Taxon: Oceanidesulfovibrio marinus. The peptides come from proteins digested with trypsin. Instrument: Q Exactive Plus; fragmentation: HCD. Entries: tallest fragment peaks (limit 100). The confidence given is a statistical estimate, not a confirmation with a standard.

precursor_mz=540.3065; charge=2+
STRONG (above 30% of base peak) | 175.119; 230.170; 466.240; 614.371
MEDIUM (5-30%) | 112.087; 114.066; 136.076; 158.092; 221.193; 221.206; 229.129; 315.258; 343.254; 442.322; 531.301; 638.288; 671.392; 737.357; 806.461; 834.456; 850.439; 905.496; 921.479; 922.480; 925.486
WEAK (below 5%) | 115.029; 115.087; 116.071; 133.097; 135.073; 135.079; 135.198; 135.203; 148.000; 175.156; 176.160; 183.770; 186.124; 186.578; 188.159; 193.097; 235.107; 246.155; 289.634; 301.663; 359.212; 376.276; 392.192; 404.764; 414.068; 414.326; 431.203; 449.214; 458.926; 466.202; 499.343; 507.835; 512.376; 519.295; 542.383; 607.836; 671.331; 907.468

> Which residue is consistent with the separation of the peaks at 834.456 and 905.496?
For a gap of 71.040, the match is alanine (A), with residue mass 71.037.

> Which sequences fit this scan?
(tmt)-LVGDGYAR
P(correct): 99%
Alternatives: n/a

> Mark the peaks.
112.087 immonium R-NH3
136.076 immonium Y
158.092 y1-NH3
175.119 y1
229.129 y2-NH3
230.170 cleaved tag
235.107 YA internal
246.155 y2
315.258 a1
343.254 b1
392.192 y3-NH3
414.326 a2
442.322 b2
449.214 y4-NH3
466.240 y4
499.343 b3
531.301 prec-H2O++
614.371 b4
638.288 y6
671.392 b5
737.357 y7
806.461 a6
834.456 b6
905.496 b7